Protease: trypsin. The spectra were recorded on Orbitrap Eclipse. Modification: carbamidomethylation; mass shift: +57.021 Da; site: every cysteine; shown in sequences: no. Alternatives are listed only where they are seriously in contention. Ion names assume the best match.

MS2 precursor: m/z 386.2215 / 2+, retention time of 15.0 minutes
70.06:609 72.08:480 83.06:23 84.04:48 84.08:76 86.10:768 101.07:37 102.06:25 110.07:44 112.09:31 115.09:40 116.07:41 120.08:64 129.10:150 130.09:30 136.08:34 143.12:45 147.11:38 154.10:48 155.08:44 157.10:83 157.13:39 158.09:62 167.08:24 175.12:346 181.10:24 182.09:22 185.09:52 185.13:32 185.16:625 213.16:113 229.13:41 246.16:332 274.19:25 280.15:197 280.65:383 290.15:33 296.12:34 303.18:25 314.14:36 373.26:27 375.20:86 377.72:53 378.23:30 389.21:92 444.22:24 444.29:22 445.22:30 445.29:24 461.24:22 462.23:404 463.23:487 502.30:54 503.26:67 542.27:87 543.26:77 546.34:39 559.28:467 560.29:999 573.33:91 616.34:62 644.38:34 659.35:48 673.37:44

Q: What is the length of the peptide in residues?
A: Number of residues: 7.

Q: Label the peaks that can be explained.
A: 175.12 y1 | 246.16 y2 | 375.20 y3 | 462.23 y4 | 559.28 y5 | 280.15 y5^2+ | 213.16 b2 | 158.09 y1-17 | 229.13 y2-17 | 444.22 y4-18 | 185.16 a2 | 157.10 int PS-28 | 167.08 int PS-18 | 185.09 int PS | 296.12 int PSE-18 | 314.14 int PSE | 70.06 imm(P) | 72.08 imm(V) | 84.04 imm(E-18) | 86.10 imm(L/I) | 102.06 imm(E) | 112.09 imm(R-17)

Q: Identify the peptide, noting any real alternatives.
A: VLPSEAR
ID confidence: firm

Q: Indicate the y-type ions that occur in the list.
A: y1, y2, y3, y4 and y5.

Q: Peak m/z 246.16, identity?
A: The annotation at m/z 246.16 is y2, which stands for the last 2 residues (AR), charge 1+.